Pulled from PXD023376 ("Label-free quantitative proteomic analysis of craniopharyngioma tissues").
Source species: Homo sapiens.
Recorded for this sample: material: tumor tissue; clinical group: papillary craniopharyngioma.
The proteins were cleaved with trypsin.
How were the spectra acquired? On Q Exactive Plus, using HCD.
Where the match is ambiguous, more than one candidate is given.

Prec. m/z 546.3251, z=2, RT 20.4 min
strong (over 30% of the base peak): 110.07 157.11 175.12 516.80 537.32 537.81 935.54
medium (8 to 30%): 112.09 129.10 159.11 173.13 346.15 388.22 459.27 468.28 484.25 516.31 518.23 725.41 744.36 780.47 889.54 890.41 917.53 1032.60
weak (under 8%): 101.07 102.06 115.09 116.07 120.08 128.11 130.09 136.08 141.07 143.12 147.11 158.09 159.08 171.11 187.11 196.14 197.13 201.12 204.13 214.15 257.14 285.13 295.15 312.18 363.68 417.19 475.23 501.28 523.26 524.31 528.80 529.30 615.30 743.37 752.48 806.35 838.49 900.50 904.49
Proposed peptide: RPIATAGLHR, 0.99
Modifications: none
Elemental formula: C47H82N18O12
Measured neutral mass: 1090.636 Da
Residues the ladder does not order: A4-L8
Assignments: {"H immonium": 110.07, "R-NH3 immonium": 112.09, "internal GL-CO": 143.12, "y1-H2O": 157.11, "y1-NH3": 158.09, "internal GL": 171.11, "y1": 175.12, "y2-NH3": 295.15, "y2": 312.18, "b9 2+": 459.27, "y9 2+": 468.28, "parent-H2O 2+": 537.32, "parent-NH3 2+": 537.81, "y7": 725.41, "a8": 752.48, "b8": 780.47, "y8": 838.49, "a9": 889.54, "b9-NH3": 900.50, "b9": 917.53, "y9": 935.54}